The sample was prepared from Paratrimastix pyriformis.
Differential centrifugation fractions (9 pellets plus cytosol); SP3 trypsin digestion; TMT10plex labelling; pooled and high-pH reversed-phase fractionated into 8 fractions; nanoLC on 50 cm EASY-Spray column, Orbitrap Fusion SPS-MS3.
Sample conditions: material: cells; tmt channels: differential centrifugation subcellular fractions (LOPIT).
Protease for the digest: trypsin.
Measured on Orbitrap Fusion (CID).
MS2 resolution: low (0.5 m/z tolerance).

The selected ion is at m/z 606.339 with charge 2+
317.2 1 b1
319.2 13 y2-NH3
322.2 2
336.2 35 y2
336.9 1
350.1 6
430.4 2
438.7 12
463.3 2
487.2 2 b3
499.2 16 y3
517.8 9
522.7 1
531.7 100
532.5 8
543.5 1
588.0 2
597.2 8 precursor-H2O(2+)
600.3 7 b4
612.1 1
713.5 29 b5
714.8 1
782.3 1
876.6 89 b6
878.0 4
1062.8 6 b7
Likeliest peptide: (tmt)-SIGLLYWM
Probability: 0.99
PTMs: a TMT 6/10/11-plex tag on the N-terminus
Molecular formula: C56[13C]4H91N10[15N]O13S
Monoisotopic mass: 1210.6623 Da
Matched intensity: 57%
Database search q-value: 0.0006
Protein match: Small ribosomal subunit protein uS2 (PAPYR_6278, A0ABQ8UFG5)
Protein's organism: Paratrimastix pyriformis
Measured neutral mass: 1210.663 Da
Order taken from the database: I2-G3